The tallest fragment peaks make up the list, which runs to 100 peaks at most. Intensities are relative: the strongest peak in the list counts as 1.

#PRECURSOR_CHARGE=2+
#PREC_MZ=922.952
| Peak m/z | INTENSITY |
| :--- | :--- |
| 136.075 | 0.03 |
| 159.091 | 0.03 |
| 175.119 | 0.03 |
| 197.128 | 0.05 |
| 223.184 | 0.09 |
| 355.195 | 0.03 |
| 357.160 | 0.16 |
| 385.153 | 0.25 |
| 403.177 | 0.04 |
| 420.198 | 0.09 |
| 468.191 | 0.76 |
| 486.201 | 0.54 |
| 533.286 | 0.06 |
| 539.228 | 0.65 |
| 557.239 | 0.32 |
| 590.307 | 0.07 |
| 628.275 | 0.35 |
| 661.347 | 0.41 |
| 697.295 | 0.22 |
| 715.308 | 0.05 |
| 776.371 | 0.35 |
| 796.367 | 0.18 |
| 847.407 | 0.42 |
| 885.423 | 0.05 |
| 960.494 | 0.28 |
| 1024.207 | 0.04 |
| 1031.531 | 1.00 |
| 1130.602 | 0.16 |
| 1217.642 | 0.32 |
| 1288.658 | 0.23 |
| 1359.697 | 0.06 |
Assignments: {"y1": 175.119, "a4": 357.160, "b4": 385.153, "y3-NH3": 403.177, "y3": 420.198, "b5-H2O": 468.191, "b5": 486.201, "y4": 533.286, "b6-H2O": 539.228, "b6": 557.239, "y5": 590.307, "b7": 628.275, "y6": 661.347, "b8-H2O": 697.295, "b8": 715.308, "y7": 776.371, "b9-H2O": 796.367, "y8": 847.407, "b10": 885.423, "y9": 960.494, "y10": 1031.531, "y11": 1130.602, "y12": 1217.642, "y13": 1288.658, "y14": 1359.697}
Putative IDs: {"C(+39.99)AGITAASVALADAGINMR": "moderate"}
Measured neutral mass: 1843.889 Da

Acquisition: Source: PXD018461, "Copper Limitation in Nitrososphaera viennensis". organism=Nitrososphaera viennensis EN76. The study examines how the soil ammonia-oxidizing archaeon Nitrososphaera viennensis responds to copper limitation induced by the chelator TETA. Transcriptomics compared copper-limited and copper-replete cultures. Proteomics covered only two copper-limited cultures harvested on day 13, with no control proteomes. Experimental condition: strain: EN76; material: cells; treatment: copper limitation (TETA chelator); time: 13 days; extract: TRIzol protein extract. The protease here was trypsin. Data were collected on Q Exactive Plus. Fragment m/z values are singly charged equivalents where a charge could be assigned, and as recorded otherwise.